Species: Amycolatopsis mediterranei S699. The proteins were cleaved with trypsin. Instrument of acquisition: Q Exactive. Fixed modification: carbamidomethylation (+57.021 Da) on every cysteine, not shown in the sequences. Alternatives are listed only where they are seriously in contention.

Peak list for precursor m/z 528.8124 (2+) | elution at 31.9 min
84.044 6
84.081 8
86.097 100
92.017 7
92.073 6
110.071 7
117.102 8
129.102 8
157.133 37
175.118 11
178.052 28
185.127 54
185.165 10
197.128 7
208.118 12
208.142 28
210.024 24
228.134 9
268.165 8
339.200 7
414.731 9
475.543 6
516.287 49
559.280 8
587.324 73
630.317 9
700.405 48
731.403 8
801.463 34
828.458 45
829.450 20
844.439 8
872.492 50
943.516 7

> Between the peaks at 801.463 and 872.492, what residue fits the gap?
A residue mass of 71.037, that of alanine (A), matches the observed gap of 71.029.

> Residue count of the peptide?
11 amino acid residues.

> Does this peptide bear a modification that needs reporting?
No, there is none to report.

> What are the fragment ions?
175.12	y1
516.29	y5
587.32	y6
700.41	y7
801.46	y8
872.49	y9
943.52	y10
185.13	b2
339.20	b4-H2O
157.13	a2
84.04	imm Q-NH3
86.10	imm L/I

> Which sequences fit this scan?
LAATLAGQGVR
Confidence: 99%

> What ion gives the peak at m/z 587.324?
Peak at m/z 587.324, assigned y6: the last 6 residues (AGQGVR), charge 1+.

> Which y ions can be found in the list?
y1, y5, y6, y7, y8, y9 and y10.

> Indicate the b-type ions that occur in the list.
b2.

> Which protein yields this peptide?
Non-ribosomal peptide synthetase (RAM_32020, A0A9R0P1Z2), residues 542 to 552.